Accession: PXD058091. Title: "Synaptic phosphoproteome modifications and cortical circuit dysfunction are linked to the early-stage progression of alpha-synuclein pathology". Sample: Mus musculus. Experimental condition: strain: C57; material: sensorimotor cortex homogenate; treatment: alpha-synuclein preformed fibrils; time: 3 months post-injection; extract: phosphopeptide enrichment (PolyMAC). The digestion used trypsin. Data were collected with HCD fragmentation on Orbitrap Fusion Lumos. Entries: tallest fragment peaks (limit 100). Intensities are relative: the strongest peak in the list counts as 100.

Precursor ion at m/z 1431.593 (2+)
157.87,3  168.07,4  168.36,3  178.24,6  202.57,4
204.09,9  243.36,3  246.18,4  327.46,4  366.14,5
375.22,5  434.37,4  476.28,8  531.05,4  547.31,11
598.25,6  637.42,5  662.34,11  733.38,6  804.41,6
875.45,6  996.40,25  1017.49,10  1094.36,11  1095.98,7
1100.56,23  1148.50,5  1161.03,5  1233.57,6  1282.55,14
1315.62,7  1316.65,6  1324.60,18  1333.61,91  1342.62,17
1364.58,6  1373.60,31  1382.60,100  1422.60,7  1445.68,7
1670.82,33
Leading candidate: AEGAGT[Phospho]EEEGT[Phospho]PKESEPQAAADATEVK
Est. probability: 0.99
Modifications: phosphorylation on T6 and phosphorylation on T11; Formula: C110H178N30O55P2; Monoisotopic mass: 2861.1529 Da; Explained intensity: 49%; Backbone bonds with an ion: 13 of 26; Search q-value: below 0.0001; Measured neutral mass: 2861.171 Da
Fragment assignments: 246.18 y2, 375.22 y3, 476.28 y4, 547.31 y5, 598.25 b7-H3PO4, 662.34 y6, 733.38 y7, 804.41 y8, 875.45 y9, 1094.36 b11-H3PO4, 1100.56 y11, 1148.50 y21++, 1282.55 y25-H3PO4++, 1316.65 y13, 1382.60 precursor-H3PO4++, 1422.60 precursor-H2O++, 1445.68 y14, 1670.82 y16